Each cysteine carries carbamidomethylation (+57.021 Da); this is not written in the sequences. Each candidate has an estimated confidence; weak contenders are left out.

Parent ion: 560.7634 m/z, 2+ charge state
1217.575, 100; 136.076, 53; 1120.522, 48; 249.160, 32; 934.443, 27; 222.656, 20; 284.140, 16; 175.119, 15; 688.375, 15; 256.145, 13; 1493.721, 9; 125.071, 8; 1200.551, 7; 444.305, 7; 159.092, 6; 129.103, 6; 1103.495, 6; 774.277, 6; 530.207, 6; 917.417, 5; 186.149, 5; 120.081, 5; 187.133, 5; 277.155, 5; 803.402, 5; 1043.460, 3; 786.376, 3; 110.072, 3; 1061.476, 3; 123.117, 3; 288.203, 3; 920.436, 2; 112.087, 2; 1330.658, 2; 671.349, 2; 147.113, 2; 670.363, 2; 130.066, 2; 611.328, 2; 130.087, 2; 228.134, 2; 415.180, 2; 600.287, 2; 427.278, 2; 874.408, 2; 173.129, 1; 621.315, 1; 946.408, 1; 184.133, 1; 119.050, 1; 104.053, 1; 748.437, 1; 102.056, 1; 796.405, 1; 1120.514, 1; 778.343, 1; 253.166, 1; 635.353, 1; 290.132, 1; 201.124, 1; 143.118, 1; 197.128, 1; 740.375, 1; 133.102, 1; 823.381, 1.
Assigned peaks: y1 +R (175.119) | y3 +IR (444.305) | y5 +ED (688.375) | y6 +D (803.402) | y7 +M (934.443) | b7 (946.408) | y3-NH3 (427.278) | y5-H2O (670.363) | y5-NH3 (671.349) | y6-NH3 (786.376) | y7-NH3 (917.417) | a2 (290.132) | parent (1120.522) | immonium E (102.056) | immonium M (104.053) | immonium R-NH3 (112.087) | immonium W (159.092)
Leading candidate: WMDEDIRR
Match probability: 98%
Other possibilities: -
Modifications: none
Chemical formula: C47H73N15O15S
Error: -0.8 ppm
Bonds covered: 5 of 7
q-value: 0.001
Organism: Trypanosoma brucei
Observed mass: 1119.512 Da
Termini: one end was not made by the enzyme

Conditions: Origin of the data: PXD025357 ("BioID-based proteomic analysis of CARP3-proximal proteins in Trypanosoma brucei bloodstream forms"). The sample material stems from Trypanosoma brucei. The sample: material: cells; time: bloodstream form. Proteolysis was carried out with trypsin. Acquisition was done on Q Exactive. Fragment m/z values are singly charged equivalents where a charge could be assigned, and as recorded otherwise.